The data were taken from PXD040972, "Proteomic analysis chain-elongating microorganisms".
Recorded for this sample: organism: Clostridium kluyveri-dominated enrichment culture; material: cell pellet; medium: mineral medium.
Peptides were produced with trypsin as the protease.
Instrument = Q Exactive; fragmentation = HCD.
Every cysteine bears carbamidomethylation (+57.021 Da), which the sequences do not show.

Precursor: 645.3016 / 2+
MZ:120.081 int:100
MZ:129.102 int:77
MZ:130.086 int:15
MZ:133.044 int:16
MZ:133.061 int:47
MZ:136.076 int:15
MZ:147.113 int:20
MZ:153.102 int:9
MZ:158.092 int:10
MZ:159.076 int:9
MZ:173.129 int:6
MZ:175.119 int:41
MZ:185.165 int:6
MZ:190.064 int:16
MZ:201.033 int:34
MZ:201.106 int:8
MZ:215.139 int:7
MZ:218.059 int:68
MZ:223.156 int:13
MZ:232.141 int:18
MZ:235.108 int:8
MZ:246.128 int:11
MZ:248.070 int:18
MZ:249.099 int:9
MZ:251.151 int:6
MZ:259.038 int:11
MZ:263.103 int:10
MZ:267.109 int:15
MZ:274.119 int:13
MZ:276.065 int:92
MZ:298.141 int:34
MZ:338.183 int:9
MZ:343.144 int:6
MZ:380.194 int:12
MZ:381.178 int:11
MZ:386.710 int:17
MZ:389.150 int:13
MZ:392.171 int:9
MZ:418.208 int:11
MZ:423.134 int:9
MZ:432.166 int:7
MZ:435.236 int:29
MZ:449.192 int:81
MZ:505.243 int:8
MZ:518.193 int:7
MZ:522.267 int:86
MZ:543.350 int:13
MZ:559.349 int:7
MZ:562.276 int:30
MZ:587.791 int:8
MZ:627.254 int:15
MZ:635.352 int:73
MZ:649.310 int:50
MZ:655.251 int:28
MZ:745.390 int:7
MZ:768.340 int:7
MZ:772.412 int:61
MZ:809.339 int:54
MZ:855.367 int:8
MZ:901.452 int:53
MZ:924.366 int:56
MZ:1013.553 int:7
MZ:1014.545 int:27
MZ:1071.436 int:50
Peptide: DCIEHISPYR
Confidence: 0.99
Calculated monoisotopic mass: 1288.5870 Da
Error: +1.3 ppm
Share of listed intensity explained: 41%
Backbone bonds with an ion: 9 of 9
Matched peaks: 133.044 immonium C(cam); 136.076 immonium Y; 158.092 y(1)-NH3; 175.119 y(1); 248.070 a(2); 276.065 b(2); 338.183 y(2); 380.194 internal IEH; 386.710 y(6) 2+; 389.150 b(3); 418.208 y(3)-NH3; 435.236 y(3); 505.243 y(4)-NH3; 518.193 b(4); 522.267 y(4); 587.791 y(9) 2+; 627.254 a(5); 635.352 y(5); 655.251 b(5); 768.340 b(6); 772.412 y(6); 855.367 b(7); 901.452 y(7); 1014.545 y(8)